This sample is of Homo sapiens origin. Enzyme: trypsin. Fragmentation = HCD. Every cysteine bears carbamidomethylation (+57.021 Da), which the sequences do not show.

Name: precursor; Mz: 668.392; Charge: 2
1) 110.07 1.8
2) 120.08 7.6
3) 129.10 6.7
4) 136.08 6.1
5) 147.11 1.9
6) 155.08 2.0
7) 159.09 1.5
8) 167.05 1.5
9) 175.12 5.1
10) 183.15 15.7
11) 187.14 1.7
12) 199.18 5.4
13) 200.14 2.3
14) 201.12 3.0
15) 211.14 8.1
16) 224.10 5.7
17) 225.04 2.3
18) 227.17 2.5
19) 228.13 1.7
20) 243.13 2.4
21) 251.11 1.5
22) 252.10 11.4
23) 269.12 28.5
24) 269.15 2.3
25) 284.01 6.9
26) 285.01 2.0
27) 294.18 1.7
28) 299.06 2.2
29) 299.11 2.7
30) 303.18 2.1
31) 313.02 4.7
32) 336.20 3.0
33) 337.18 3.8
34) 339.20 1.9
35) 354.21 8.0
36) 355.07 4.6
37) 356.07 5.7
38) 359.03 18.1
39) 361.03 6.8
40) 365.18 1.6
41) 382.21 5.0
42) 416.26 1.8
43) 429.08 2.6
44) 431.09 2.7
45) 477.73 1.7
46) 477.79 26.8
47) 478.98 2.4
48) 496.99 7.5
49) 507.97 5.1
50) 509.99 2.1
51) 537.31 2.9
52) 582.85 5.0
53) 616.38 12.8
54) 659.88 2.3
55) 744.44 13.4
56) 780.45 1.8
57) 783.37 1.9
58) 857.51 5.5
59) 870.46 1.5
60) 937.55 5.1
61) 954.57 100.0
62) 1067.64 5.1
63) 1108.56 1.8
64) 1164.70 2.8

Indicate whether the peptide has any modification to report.
The answer is no.

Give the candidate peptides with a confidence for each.
NGPLPLQSLLQR
Conf.: very high

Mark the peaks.
155.08 [int. GP], 175.12 [y1], 183.15 [int. PL-CO], 199.18 [int. LL-CO], 201.12 [int. SL], 211.14 [int. PL], 227.17 [int. LL], 251.11 [b3-H2O], 252.10 [b3-NH3], 269.12 [b3], 303.18 [y2], 339.20 [int. PLQ], 354.21 [a4], 365.18 [b4-NH3], 382.21 [b4], 416.26 [y3], 477.79 [y8 2+], 582.85 [y10 2+], 616.38 [y5], 659.88 [p-NH3 2+], 744.44 [y6], 857.51 [y7], 937.55 [y8-NH3], 954.57 [y8], 1067.64 [y9], 1164.70 [y10]

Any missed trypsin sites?
None.

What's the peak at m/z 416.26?
The ion at m/z 416.26 is y3, corresponding to the last 3 residues (LQR), charge 1+.

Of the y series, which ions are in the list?
y1, y2, y3, y5, y6, y7, y8, y9 and y10.

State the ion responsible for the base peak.
The ion y8 accounts for m/z 954.57: the last 8 residues (PLQSLLQR), charge 1+.